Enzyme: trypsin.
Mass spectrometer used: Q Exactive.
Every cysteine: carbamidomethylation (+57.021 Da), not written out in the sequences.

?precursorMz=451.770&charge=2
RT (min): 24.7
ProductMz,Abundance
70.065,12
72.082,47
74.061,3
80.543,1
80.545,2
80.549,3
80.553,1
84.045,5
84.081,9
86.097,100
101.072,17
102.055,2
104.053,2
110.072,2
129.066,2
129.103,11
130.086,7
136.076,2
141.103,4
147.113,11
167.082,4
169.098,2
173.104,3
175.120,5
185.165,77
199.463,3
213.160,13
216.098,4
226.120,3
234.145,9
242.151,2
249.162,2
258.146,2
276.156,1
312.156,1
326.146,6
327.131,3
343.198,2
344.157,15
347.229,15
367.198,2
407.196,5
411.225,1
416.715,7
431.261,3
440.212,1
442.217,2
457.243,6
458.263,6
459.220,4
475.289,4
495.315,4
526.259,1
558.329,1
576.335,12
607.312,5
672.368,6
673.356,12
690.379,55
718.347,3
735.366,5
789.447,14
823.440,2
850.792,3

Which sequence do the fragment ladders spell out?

With a charge of 2+, the precursor at m/z 451.770 amounts to 901.525 Da as a neutral molecule.

y ladder, read from the C-terminal end, beginning with water plus a proton (19.018):
y1 147.113: +128.095 = K
y2 234.145: +87.032 = S
y3 347.229: +113.084 = L/I
y4 475.289: +128.060 = Q
y5 576.335: +101.046 = T
y6 690.379: +114.044 = N
y7 789.447: +99.068 = V
MH+ exceeds the last y ion by 113.09, corresponding to L/I

LVNTQLSK matches; calculated mass 901.523 Da. Note that the steps do not separate L from I.

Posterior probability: 99%
Peaks accounted for:
mz,ion
147.113,y1
234.145,y2
347.229,y3
475.289,y4
576.335,y5
690.379,y6
789.447,y7
213.160,b2
129.103,y1-H2O
130.086,y1-NH3
458.263,y4-NH3
558.329,y5-H2O
672.368,y6-H2O
673.356,y6-NH3
411.225,b4-NH3
185.165,a2
216.098,internal NT
242.151,internal QL
326.146,internal NTQ-H2O
343.198,internal TQL
344.157,internal NTQ
457.243,internal NTQL
72.082,V immonium
74.061,T immonium
84.045,Q-NH3 immonium
84.081,K-NH3 immonium
86.097,L/I immonium
101.072,Q immonium